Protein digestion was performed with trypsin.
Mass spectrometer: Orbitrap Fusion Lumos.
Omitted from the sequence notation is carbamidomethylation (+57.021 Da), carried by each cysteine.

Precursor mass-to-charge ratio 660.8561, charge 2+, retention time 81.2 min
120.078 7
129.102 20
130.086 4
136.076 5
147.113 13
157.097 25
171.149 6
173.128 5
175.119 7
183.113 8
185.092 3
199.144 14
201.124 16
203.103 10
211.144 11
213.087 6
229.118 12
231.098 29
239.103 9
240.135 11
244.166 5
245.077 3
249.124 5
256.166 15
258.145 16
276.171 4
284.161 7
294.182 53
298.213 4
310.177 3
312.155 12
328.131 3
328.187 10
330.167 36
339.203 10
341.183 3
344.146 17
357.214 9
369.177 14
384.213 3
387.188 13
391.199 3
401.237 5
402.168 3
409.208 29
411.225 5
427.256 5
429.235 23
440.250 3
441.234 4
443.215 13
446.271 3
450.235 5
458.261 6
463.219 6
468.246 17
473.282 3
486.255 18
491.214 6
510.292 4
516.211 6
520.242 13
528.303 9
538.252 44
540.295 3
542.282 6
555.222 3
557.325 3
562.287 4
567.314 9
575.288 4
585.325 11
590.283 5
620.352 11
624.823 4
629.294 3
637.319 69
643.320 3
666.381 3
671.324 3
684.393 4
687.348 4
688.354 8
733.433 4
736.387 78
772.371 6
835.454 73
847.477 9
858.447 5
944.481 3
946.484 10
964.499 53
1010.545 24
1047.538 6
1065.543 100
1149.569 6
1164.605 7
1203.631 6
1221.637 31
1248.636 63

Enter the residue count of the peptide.
The peptide is 12 residues long.

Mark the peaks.
129.102: a2, 130.086: y1-NH3, 147.113: y1, 157.097: b2, 171.149: internal VV-CO, 173.128: internal VT-CO, 183.113: internal VT-H2O, 199.144: internal VV, 201.124: internal VT, 203.103: internal TE-CO, 213.087: internal TE-H2O, 229.118: internal EV, 231.098: internal TE, 240.135: internal GVT-H2O, 245.077: internal ED, 256.166: b3, 258.145: internal GVT, 276.171: y2-H2O, 294.182: y2, 298.213: internal VVV, 310.177: internal EVV-H2O, 312.155: internal VTE-H2O, 328.187: internal EVV, 330.167: internal VTE, 339.203: b4-H2O, 344.146: internal VED, 357.214: b4, 387.188: internal GVTE, 391.199: y3-H2O, 409.208: y3, 427.256: internal EVVV, 429.235: internal VTEV, 443.215: internal VVED, 458.261: a5, 468.246: b5-H2O, 486.255: b5, 491.214: internal VEDF, 520.242: y4-H2O, 538.252: y4, 557.325: a6, 567.314: b6-H2O, 585.325: b6, 637.319: y5, 666.381: b7-H2O, 684.393: b7, 736.387: y6, 835.454: y7, 946.484: y8-H2O, 964.499: y8, 1047.538: y9-H2O, 1065.543: y9, 1164.605: y10, 1203.631: y11-H2O, 1221.637: y11

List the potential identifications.
VGVTEVVVEDFK
Certainty: high, 99%

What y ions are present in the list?
y1, y2, y3, y4, y5, y6, y7, y8, y9, y10 and y11.

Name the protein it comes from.
Cytosol aminopeptidase (g.17945, A0A1B6F8W9, Cuerna arida), residues 180 to 191; number of other genes with the same peptide: 1.

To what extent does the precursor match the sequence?
Calculation gives m/z 660.8559, hence an error of +0.3 ppm.

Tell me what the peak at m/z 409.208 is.
The peak at m/z 409.208 is y3: the last 3 residues (DFK), charge 1+.